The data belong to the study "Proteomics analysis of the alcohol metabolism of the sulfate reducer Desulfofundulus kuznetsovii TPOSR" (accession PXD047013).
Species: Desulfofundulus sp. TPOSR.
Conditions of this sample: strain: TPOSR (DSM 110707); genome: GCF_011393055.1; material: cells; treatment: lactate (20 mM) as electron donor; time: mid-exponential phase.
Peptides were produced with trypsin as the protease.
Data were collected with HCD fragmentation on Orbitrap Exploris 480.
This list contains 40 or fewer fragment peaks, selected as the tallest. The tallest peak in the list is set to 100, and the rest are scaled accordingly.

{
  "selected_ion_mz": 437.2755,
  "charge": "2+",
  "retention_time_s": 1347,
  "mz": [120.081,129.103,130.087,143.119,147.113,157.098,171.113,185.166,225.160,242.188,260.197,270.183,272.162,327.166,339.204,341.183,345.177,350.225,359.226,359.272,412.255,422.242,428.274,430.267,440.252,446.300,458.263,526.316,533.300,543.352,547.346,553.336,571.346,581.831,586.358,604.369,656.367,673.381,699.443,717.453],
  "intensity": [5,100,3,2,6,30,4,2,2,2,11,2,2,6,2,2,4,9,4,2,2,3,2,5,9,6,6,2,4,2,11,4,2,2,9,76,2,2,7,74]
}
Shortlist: {"GVLGTSVLK": "secure"}
Mods: none
Chemical formula: C39H72N10O12
Explained intensity: 85%
Protein: NADPH-dependent 2,4-dienoyl-CoA reductase, sulfur reductase (SAMN02745219_01747, A0A1M6GIJ0)
Neutral mass: 872.536 Da
Order not shown by the fragments: G1-V2, S6-V7
Fragment annotation:
147.11 y1
260.20 y2
446.30 y4
547.35 y5
604.37 y6
717.45 y7
359.23 y7++
157.10 b2
270.18 b3
130.09 y1-NH3
586.36 y6-H2O
699.44 y7-H2O
350.23 y7-H2O++
129.10 a2
242.19 a3
428.27 p-H2O++
143.12 internal LG-CO
171.11 internal LG
272.16 internal LGT
345.18 internal GTSV